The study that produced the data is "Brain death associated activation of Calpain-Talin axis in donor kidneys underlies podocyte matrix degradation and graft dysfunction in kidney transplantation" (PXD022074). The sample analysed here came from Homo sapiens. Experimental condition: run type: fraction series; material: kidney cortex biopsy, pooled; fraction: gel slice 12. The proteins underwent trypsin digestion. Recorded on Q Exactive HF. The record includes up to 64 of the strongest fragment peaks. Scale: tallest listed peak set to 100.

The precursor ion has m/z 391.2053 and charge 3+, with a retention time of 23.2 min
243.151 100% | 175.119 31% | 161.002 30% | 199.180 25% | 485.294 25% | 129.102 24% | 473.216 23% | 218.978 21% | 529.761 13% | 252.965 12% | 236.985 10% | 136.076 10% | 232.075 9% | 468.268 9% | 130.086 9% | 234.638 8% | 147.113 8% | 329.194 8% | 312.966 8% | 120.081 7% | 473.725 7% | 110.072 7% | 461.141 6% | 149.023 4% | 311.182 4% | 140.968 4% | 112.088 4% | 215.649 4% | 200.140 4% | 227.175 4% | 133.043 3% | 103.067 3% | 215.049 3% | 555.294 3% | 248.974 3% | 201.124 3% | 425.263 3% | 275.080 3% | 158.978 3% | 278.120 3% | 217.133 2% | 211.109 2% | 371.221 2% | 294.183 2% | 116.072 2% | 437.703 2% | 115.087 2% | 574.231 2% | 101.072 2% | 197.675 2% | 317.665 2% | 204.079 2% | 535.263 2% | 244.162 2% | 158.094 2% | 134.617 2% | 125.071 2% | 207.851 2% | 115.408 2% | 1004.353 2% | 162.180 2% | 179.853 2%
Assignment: ILAC[Carbamidomethyl]NDPGRR, probability 0.99
Modifications: carbamidomethylation on C4
Molecular formula: C47H82N18O15S
Calculated mass: 1170.5928 Da
Matched intensity: 52%
Taxon: Homo sapiens
Observed mass: 1170.594 Da
Order not shown by the fragments: C4-D6, P7-R9
Explained peaks: 112.088 R-17 immonium | 133.043 C(cam) immonium | 158.094 y1-17 | 175.119 y1 | 199.180 a2 | 204.079 internal AC[Carbamidomethyl]-28 | 227.175 b2 | 232.075 internal AC[Carbamidomethyl] | 234.638 y4-17^2 | 243.151 y4^2 | 275.080 internal C[Carbamidomethyl]N | 311.182 internal PGR | 437.703 y7^2 | 468.268 y4-17 | 473.216 y8^2 | 485.294 y4 | 529.761 y9^2